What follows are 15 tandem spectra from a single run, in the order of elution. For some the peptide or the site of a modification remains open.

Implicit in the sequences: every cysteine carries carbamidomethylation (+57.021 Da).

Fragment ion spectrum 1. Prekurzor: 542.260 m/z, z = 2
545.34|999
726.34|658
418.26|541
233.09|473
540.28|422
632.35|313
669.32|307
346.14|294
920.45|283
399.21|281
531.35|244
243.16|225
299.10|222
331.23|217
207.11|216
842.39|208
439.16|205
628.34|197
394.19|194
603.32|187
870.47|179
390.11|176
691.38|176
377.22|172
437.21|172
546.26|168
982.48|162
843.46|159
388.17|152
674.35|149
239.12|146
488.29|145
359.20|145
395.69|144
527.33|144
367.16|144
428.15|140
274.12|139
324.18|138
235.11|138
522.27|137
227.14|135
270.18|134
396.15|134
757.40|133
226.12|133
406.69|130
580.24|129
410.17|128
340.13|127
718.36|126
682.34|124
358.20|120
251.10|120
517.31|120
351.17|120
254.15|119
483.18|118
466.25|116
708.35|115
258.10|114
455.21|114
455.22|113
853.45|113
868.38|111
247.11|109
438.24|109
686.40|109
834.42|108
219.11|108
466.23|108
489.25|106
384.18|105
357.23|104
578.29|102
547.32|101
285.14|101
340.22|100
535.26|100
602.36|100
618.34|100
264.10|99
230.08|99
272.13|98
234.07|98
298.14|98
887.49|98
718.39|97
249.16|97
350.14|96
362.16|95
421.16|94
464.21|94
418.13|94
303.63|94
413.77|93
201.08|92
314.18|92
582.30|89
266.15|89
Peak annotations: 251.10 (a2) | 331.23 (y3) | 418.26 (y4) | 531.35 (y5) | 674.35 (y6-NH3) | 691.38 (y6) | 920.45 (y8)
Possible identities:
* YDNCISAIK (probable, 90%)

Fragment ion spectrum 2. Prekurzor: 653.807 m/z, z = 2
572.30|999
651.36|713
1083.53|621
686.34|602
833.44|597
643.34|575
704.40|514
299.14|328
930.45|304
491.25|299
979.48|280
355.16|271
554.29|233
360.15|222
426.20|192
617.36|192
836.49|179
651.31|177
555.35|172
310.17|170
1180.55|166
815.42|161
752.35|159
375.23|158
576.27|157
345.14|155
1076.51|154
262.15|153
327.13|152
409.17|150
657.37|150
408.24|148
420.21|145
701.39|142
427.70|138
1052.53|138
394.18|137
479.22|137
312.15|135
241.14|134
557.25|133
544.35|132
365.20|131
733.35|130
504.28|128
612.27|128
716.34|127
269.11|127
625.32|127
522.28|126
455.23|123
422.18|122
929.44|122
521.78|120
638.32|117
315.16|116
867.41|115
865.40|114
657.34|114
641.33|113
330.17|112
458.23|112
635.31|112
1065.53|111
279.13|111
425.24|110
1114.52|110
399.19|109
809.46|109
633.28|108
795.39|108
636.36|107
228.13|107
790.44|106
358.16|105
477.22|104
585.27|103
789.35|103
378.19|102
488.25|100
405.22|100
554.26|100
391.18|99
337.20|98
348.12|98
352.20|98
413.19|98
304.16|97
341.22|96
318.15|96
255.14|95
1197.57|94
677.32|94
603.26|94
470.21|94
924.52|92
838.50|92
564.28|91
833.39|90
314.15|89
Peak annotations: 330.17 (y3-NH3) | 360.15 (b3-H2O) | 458.23 (y4-NH3) | 554.29 (y5-H2O) | 572.30 (y5) | 603.26 (b5-H2O) | 686.34 (y6) | 929.44 (y8) | 1076.51 (y9)
Possible identities:
* ETFGWNPQEAK (probable, 90%)
Another precursor seems to contribute: YYLNNFADGTK (2+), giving 327.13 (b2) | 420.21 (y4) | 491.25 (y5) | 554.26 (b4) | 638.32 (y6) | 979.48 (y9)

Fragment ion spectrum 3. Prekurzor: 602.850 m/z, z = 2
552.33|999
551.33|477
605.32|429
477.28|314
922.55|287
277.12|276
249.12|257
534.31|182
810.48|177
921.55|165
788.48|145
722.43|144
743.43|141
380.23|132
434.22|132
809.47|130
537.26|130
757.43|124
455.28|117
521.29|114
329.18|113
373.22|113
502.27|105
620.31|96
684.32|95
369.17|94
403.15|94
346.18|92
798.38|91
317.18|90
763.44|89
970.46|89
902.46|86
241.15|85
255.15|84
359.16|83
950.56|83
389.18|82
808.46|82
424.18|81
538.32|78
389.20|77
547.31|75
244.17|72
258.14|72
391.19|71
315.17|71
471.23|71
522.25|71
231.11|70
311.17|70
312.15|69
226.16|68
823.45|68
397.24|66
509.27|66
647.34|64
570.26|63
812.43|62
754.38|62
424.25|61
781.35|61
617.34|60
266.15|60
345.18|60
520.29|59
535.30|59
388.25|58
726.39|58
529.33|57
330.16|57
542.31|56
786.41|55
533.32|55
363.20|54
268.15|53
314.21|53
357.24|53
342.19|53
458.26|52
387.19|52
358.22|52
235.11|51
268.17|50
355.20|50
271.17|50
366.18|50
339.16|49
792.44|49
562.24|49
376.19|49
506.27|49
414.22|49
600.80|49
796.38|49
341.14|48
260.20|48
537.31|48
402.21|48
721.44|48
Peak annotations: 244.17 (y2) | 311.17 (b3-H2O) | 312.15 (b3-NH3) | 329.18 (b3) | 357.24 (y3) | 373.22 (y7-H2O^2+) | 424.25 (b4-H2O) | 529.33 (y5) | 763.44 (y7)
Possible identities:
* QSLLFSATIPK (probable, 90%)

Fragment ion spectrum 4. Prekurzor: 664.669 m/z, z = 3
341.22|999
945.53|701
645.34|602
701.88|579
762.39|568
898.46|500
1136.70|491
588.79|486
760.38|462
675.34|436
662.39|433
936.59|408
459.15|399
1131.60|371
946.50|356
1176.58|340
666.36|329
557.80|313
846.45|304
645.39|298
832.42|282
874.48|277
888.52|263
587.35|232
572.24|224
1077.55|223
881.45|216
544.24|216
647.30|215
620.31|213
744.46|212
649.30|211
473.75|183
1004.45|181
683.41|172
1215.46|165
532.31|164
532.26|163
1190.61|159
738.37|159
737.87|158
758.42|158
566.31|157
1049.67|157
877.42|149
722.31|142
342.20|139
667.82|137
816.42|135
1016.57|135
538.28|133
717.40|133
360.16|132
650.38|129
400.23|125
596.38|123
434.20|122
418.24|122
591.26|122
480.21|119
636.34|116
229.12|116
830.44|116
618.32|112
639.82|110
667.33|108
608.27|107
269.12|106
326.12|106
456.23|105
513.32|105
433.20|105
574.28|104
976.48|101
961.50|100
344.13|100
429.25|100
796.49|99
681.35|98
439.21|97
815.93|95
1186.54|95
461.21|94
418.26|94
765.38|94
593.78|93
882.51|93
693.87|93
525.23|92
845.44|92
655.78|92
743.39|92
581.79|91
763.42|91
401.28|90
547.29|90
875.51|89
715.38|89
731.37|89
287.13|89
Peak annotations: 342.20 (int. DLL) | 344.13 (b3-H2O) | 400.23 (y3-H2O) | 418.24 (y3) | 459.15 (b4-H2O) | 461.21 (int. TMDL) | 473.75 (y9^2+) | 538.28 (y10^2+) | 547.29 (y4) | 572.24 (b5-H2O) | 588.79 (y11^2+) | 618.32 (y5) | 636.34 (y12-H2O^2+) | 645.34 (y12^2+) | 675.34 (y6) | 701.88 (y13^2+) | 758.42 (y14^2+) | 815.93 (y15^2+) | 816.42 (b7) | 845.44 (y8) | 881.45 (y16^2+) | 946.50 (y9) | 1176.58 (y11) | 1186.54 (b11-H2O)
Possible identities:
* ETMDLLITETGIGAEKDR (confident, 99%)

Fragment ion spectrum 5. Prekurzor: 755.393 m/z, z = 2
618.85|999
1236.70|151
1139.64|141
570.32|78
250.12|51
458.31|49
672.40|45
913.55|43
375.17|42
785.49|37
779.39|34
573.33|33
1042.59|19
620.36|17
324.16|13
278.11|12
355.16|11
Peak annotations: nothing assigned
Possible identities:
* NLSYASIIDGTDLK (possible, 60%)

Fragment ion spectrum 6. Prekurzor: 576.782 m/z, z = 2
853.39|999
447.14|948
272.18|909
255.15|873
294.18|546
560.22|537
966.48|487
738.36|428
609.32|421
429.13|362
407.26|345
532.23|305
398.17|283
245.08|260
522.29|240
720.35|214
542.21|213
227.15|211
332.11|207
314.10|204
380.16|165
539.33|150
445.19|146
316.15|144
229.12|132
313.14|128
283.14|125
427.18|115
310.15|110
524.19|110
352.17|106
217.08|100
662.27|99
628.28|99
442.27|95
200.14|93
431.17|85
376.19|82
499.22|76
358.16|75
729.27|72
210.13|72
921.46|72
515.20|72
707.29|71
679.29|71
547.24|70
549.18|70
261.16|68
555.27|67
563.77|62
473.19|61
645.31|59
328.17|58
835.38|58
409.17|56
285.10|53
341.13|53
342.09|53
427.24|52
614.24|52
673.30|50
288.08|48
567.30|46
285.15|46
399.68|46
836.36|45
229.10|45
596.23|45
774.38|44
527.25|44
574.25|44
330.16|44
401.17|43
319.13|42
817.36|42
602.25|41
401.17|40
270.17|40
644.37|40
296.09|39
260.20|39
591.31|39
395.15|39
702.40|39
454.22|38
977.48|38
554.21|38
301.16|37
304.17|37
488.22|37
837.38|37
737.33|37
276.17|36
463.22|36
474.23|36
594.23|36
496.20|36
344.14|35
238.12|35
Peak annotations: 272.18 (a2) | 276.17 (y2-H2O) | 294.18 (y2) | 314.10 (int. DES-H2O) | 316.15 (int. SDL) | 332.11 (int. DES) | 358.16 (int. IDE) | 376.19 (int. DLF) | 407.26 (y3) | 445.19 (int. IDES) | 447.14 (int. DESD) | 463.22 (int. SDLF) | 522.29 (y4) | 591.31 (y5-H2O) | 609.32 (y5) | 720.35 (y6-H2O) | 738.36 (y6) | 835.38 (y7-H2O) | 836.36 (y7-NH3) | 853.39 (y7) | 966.48 (y8)
Possible identities:
* WIDESDLFK (confident, 99%)

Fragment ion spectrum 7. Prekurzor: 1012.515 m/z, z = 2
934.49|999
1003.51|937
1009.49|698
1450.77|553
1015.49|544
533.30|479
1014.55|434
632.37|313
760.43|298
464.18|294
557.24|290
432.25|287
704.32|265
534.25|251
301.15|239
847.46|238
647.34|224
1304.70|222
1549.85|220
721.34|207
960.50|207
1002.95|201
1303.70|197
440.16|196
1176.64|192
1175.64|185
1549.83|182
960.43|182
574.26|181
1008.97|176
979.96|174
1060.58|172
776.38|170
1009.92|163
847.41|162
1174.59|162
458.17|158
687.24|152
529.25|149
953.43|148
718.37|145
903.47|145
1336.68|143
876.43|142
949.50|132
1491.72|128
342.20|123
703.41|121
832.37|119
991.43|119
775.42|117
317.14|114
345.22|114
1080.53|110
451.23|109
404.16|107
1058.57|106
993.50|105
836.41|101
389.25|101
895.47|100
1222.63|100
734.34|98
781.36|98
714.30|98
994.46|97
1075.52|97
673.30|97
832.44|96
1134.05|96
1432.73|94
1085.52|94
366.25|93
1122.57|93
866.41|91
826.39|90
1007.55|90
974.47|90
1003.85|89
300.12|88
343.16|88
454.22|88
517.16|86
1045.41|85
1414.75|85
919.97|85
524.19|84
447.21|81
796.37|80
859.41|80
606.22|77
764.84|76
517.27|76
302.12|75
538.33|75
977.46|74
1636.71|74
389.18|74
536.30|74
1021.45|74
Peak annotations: 345.22 (y3) | 404.16 (b4) | 432.25 (y4) | 458.17 (b5-NH3) | 533.30 (y5) | 557.24 (b6-NH3) | 574.26 (b6) | 632.37 (y6) | 703.41 (y7) | 704.32 (b7-NH3) | 721.34 (b7) | 760.43 (y8) | 775.42 (y15^2+) | 832.37 (b8-NH3) | 847.46 (y9) | 919.97 (y18^2+) | 934.49 (y10) | 960.43 (b9-NH3) | 977.46 (b9) | 1003.51 (p-H2O^2+) | 1175.64 (y12) | 1176.64 (y12 M+1) | 1303.70 (y13) | 1304.70 (y13 M+1) | 1432.73 (y14-H2O) | 1450.77 (y14) | 1491.72 (b15) | 1549.83 (y15)
Possible identities:
* QGMSAVFQQLSSGAVTSGLR (confident, 99%)

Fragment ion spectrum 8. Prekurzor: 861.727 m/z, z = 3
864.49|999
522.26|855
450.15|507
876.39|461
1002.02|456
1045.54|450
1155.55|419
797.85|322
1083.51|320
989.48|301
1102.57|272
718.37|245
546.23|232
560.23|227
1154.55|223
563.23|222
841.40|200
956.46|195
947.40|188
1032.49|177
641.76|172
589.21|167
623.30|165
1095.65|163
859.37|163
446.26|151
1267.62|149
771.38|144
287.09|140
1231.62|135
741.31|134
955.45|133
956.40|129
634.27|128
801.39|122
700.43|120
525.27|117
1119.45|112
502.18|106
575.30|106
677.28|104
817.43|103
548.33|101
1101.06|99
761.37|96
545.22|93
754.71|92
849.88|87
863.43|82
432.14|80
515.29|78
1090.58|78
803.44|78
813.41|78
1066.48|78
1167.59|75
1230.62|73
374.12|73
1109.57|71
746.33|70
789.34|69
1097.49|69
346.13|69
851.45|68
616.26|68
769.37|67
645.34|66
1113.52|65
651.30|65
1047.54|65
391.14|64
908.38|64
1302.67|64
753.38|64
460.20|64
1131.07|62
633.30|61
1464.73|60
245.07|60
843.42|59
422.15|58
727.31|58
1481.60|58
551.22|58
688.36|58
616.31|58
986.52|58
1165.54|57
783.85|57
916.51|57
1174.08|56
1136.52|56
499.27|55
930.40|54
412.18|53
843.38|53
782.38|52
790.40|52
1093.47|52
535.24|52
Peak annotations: 446.26 (y4) | 551.22 (b10-H2O^2+) | 560.23 (b10^2+) | 575.30 (y5) | 641.76 (b11^2+) | 677.28 (b12^2+) | 741.31 (b13^2+) | 761.37 (y7) | 789.34 (b14-NH3^2+) | 797.85 (b14^2+) | 859.37 (y8-NH3) | 876.39 (y8) | 956.40 (b9) | 989.48 (y9) | 1102.57 (y10) | 1119.45 (b10) | 1230.62 (y11) | 1464.73 (y13) | 1481.60 (b13)
Possible identities:
* NLGHTGDM(ox)NYYAQLIDDAEGLEK (probable, 90%)

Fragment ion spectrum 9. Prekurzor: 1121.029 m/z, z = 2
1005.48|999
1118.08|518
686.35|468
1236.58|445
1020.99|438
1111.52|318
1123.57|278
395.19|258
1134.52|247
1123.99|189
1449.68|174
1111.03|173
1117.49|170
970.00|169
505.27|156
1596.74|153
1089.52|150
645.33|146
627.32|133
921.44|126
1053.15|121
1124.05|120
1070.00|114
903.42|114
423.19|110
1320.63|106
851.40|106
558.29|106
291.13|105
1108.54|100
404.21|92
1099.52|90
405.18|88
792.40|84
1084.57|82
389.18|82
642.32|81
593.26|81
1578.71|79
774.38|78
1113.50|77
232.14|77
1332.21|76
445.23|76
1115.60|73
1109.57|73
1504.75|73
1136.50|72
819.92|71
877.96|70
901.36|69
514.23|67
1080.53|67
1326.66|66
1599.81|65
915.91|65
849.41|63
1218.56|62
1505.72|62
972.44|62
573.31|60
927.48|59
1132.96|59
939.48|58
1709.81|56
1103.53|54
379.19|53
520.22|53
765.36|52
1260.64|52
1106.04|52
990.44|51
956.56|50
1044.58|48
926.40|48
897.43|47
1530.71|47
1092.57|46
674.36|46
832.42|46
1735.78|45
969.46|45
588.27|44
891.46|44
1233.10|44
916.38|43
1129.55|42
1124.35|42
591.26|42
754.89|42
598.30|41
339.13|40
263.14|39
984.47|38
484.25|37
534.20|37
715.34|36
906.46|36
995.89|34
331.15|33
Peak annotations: 232.14 (y2) | 505.27 (y5) | 514.23 (b5-H2O) | 627.32 (b6-H2O) | 645.33 (b6) | 774.38 (b7-H2O) | 792.40 (b7) | 851.40 (y8) | 903.42 (b8-H2O) | 921.44 (b8) | 972.44 (y18^2+) | 990.44 (b9-H2O) | 1005.48 (y10) | 1020.99 (y19^2+) | 1089.52 (b10-H2O) | 1117.49 (y11-NH3) | 1134.52 (y11) | 1218.56 (b11-H2O) | 1236.58 (b11) | 1320.63 (y13) | 1449.68 (y14) | 1578.71 (y15-H2O) | 1596.74 (y15) | 1709.81 (y16)
Possible identities:
* EAPSFLFESVEPGSQMSSVGR (confident, 99%)

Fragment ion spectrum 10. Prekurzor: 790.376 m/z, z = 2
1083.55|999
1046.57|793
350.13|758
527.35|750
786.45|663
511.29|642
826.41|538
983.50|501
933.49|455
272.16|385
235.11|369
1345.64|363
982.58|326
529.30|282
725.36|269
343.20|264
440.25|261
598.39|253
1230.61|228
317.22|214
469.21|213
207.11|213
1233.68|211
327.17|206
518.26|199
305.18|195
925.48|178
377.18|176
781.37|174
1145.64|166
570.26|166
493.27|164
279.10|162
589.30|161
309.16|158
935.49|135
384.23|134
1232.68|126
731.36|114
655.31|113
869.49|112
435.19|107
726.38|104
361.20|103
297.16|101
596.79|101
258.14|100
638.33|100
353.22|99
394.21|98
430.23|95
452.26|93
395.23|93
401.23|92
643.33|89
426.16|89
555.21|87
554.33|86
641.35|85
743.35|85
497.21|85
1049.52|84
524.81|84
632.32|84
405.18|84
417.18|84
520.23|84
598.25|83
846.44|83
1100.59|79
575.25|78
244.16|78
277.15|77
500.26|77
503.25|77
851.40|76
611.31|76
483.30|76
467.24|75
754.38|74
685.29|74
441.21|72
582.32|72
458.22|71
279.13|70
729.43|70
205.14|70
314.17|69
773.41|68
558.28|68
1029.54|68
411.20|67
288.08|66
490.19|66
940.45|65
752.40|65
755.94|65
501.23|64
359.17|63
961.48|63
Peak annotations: 207.11 (a2) | 235.11 (b2) | 258.14 (int. TGV) | 305.18 (y3) | 350.13 (b3) | 426.16 (int. YDF) | 469.21 (a4) | 497.21 (b4) | 570.26 (a5) | 598.25 (b5) | 638.33 (y5) | 725.36 (y6) | 781.37 (p-H2O^2+) | 826.41 (y7) | 925.48 (y8) | 1083.55 (y10) | 1230.61 (y11) | 1345.64 (y12)
Possible identities:
* AYDFTGVTSWFASK (confident, 99%)

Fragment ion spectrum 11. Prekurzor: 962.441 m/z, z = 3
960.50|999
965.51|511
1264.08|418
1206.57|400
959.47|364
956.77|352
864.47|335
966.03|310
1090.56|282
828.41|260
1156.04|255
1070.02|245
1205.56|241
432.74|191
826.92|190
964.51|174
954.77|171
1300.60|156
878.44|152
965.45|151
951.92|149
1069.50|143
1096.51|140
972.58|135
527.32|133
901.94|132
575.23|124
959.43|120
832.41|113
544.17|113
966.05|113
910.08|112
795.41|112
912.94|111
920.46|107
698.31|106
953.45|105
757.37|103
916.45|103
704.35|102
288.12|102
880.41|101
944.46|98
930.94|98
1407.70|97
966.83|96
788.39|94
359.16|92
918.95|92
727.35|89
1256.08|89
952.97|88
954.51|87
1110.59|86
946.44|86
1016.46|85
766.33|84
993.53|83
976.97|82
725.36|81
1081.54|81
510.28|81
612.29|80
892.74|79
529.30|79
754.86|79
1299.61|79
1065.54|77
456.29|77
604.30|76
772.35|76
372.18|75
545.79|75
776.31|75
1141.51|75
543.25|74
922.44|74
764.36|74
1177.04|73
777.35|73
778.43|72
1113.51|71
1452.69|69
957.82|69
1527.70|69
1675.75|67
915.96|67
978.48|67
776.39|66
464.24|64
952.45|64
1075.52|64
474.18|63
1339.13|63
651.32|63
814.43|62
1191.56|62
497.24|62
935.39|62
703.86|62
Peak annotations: 288.12 (b3) | 359.16 (b4) | 372.18 (y6-H2O^2+) | 474.18 (b5) | 575.23 (b6) | 912.94 (y15^2+) | 956.77 (p-NH3^3+) | 976.97 (y16^2+) | 1070.02 (y17^2+) | 1156.04 (y19^2+) | 1206.57 (y20^2+) | 1264.08 (y21^2+) | 1299.61 (y22^2+)
Possible identities:
* GTEADTGDWQAFQTFLLQDADRDER (probable, 90%)

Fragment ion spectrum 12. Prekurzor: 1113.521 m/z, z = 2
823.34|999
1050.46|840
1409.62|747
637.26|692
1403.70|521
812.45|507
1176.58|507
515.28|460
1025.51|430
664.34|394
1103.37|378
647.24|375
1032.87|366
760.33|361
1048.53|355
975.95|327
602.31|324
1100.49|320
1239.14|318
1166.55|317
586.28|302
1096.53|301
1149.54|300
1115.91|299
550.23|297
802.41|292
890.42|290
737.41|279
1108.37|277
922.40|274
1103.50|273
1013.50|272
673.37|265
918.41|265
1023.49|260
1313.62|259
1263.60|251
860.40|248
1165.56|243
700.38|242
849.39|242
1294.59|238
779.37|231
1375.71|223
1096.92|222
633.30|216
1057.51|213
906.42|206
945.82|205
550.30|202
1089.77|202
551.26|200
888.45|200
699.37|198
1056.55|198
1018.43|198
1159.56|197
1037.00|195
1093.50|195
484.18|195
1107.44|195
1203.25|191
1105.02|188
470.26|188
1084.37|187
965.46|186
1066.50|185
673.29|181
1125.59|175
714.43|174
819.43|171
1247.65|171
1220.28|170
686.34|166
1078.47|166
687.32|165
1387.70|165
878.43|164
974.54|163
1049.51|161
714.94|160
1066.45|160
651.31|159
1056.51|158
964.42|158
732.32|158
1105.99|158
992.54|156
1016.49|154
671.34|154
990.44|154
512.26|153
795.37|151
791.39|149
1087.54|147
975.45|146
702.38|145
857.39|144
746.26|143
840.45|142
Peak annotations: 550.23 (y4) | 637.26 (y5) | 823.34 (y6) | 849.39 (b8) | 922.40 (y7) | 964.42 (b9) | 975.45 (y17^2+) | 975.95 (y17^2+ M+1) | 1023.49 (y18-NH3^2+) | 1050.46 (y8) | 1149.54 (y9) | 1176.58 (b11) | 1375.71 (a13) | 1403.70 (b13)
Possible identities:
* YILTGGEDDLVQVWSMEDR (likely, 70%)
* YLLTGGEDDLVQVWSMEDR (unlikely, 30%)
Mass alone cannot separate the I and L versions.

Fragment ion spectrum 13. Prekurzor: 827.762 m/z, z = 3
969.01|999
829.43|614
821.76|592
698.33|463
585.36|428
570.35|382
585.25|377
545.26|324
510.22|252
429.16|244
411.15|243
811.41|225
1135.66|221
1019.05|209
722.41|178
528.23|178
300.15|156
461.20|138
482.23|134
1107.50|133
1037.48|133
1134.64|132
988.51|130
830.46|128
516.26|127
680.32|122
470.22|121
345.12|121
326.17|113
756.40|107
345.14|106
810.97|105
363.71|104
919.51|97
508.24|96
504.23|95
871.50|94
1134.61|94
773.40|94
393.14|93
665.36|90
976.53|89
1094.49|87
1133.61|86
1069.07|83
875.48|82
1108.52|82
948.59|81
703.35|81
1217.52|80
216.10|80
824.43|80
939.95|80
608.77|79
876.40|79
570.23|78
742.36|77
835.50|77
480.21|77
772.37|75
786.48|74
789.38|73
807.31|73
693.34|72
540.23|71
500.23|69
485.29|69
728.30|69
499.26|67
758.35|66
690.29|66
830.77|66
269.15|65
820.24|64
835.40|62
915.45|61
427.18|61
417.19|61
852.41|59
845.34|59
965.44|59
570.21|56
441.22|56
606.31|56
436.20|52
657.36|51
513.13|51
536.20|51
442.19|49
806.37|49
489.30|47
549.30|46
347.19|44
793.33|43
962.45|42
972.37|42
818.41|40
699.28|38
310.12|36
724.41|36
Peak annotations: 216.10 (b2) | 300.15 (int. LGE) | 345.14 (b3) | 429.16 (b4-NH3) | 528.23 (b5-NH3) | 545.26 (b5) | 585.25 (b6-NH3) | 585.36 (y5) | 722.41 (y6) | 821.76 (p-H2O^3+) | 835.50 (y7) | 845.34 (b8-NH3) | 939.95 (b17-H2O^2+) | 948.59 (y8) | 969.01 (y17^2+) | 1069.07 (y19^2+) | 1133.61 (y20^2+) | 1134.64 (y10) | 1217.52 (b11-NH3)
Possible identities:
* QSETVGMEMQLLGELLHPLVEK (probable, 90%)

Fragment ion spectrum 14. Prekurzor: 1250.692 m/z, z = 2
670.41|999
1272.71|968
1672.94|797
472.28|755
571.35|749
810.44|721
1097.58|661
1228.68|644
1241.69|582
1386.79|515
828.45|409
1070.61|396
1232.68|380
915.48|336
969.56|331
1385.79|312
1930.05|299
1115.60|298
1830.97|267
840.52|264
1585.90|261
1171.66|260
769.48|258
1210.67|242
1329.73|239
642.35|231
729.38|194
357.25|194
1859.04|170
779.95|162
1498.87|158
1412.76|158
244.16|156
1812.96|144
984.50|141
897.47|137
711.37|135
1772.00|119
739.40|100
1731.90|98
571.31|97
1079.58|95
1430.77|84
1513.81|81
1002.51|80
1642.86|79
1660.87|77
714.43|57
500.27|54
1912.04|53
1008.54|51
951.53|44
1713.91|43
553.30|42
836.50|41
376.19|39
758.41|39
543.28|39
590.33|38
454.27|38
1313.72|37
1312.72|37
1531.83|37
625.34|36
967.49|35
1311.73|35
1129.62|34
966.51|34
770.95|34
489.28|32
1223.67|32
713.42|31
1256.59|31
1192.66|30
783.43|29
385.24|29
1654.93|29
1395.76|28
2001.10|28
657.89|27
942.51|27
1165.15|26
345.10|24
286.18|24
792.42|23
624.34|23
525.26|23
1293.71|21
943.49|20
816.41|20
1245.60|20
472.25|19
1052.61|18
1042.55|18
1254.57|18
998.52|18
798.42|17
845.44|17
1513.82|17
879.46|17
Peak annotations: 244.16 (y2) | 286.18 (b3) | 357.25 (y3) | 385.24 (b4) | 454.27 (y4-H2O) | 472.28 (y4) | 500.27 (b5) | 553.30 (b6-H2O) | 571.31 (b6) | 571.35 (y5) | 624.34 (b7-H2O) | 642.35 (b7) | 670.41 (y6) | 711.37 (b8-H2O) | 729.38 (b8) | 769.48 (y7) | 810.44 (b9-H2O) | 828.45 (b9) | 840.52 (y8) | 897.47 (b10-H2O) | 915.48 (b10) | 969.56 (y9) | 984.50 (b11-H2O) | 1002.51 (b11) | 1052.61 (y10-H2O) | 1070.61 (y10) | 1097.58 (b12-H2O) | 1115.60 (b12) | 1171.66 (y11) | 1210.67 (b13-H2O) | 1228.68 (b13) | 1241.69 (p-H2O^2+) | 1272.71 (y12) | 1329.73 (b14) | 1385.79 (y13) | 1386.79 (y13 M+1) | 1412.76 (b15-H2O) | 1430.77 (b15) | 1498.87 (y14) | 1513.81 (b16-H2O) | 1531.83 (b16) | 1585.90 (y15) | 1642.86 (b17-H2O) | 1654.93 (y16-H2O) | 1660.87 (b17) | 1672.94 (y16) | 1731.90 (b18) | 1772.00 (y17) | 1812.96 (b19-H2O) | 1830.97 (b19) | 1859.04 (y18) | 1912.04 (b20-H2O) | 1930.05 (b20) | 2001.10 (y20)
Possible identities:
* TALVDAASVSSLLTTTEAVVVDLPK (confident, 99%)

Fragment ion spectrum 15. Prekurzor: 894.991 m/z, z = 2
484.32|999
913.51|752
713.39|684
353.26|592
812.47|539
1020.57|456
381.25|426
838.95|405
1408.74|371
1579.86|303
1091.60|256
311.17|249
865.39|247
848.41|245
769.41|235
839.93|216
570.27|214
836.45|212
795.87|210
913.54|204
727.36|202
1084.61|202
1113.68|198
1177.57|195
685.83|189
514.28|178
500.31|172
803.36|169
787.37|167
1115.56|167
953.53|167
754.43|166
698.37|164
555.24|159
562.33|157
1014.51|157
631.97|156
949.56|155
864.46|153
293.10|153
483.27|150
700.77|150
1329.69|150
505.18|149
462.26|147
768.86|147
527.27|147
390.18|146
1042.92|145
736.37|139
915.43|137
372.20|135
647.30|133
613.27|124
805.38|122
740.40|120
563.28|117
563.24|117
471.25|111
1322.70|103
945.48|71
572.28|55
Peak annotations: 353.26 (a4) | 381.25 (b4) | 462.26 (y4) | 698.37 (b7) | 769.41 (b8) | 836.45 (y8) | 953.53 (b10) | 1020.57 (y10) | 1091.60 (y11) | 1408.74 (y14)
Possible identities:
* LPGISETAAIFAGVDVTK (probable, 90%)

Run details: Sample source (organism): Arabidopsis thaliana. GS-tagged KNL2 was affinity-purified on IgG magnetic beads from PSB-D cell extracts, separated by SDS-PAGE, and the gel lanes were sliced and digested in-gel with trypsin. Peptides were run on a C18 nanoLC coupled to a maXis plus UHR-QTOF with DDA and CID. The sample: extract: IgG bead affinity purification, in-gel tryptic digest. The protease here was trypsin. Instrument: maXis.